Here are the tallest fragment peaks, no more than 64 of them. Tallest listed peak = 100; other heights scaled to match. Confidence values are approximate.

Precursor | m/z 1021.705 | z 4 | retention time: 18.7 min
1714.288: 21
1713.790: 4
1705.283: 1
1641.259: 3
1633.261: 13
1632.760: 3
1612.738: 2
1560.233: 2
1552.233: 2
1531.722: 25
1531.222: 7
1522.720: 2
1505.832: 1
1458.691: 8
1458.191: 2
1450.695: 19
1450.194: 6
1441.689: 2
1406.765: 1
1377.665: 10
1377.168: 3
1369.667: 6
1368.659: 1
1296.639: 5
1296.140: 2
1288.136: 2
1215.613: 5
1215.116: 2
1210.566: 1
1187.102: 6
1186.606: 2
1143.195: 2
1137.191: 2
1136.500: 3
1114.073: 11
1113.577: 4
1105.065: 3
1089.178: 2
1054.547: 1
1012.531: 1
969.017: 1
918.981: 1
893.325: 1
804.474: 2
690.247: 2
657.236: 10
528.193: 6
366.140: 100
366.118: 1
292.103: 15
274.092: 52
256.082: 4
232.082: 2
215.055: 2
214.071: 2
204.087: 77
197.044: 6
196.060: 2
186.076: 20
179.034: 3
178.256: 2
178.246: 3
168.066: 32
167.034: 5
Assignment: unassigned
Measured neutral mass: 4082.791 Da

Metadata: Organism of origin: Homo sapiens. Proteins were cut into peptides with trypsin. The measurements used Orbitrap Fusion Lumos as the mass spectrometer and HCD for fragmentation.